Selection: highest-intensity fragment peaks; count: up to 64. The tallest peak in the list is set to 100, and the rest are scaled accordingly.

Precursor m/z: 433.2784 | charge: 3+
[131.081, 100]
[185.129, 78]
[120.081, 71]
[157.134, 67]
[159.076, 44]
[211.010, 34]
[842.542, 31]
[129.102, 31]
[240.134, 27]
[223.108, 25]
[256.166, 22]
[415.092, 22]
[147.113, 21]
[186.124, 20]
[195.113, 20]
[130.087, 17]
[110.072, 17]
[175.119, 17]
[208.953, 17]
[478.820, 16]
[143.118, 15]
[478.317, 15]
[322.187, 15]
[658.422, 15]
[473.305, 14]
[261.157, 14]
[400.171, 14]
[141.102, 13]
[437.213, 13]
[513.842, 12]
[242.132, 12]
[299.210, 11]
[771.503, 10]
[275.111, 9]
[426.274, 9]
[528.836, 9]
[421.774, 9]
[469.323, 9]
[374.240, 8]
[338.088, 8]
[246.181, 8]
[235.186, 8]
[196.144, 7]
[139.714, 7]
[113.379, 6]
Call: SALALAIK(cam)VLNK
ID confidence: 90%
PTMs: carbamidomethylation on K8; Molecular formula: C59H108N16O16; Theoretical neutral mass: 1296.8129 Da; Error: +0.3 ppm; Bond coverage: 10 of 11; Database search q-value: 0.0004; Species: Homo sapiens; Precursor neutral mass: 1296.813 Da; Residues the ladder does not order: S1-A2
Explained peaks: y2(2+) 131.081, b2 159.076, y7 842.542, y1-18 129.102, internal-ALA 256.166, y1 147.113, y1-17 130.087, y8(2+) iso1 478.820, y8(2+) 478.317, y5 658.422, y4 473.305, y2 261.157, y9(2+) 513.842, y6 771.503, y7(2+) 421.774, y3 374.240

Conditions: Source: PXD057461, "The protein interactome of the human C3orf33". The biological material was derived from Homo sapiens. The sample: strain: U2OS; material: cells; genotype: stable expression of 3xFlag-tagged C3orf33; treatment: anti-Flag affinity purification; medium: DMEM high glucose with 10% FBS; extract: anti-Flag bead eluate (3xFlag peptide competition). The digesting enzyme was trypsin. Instrument of acquisition: Q Exactive.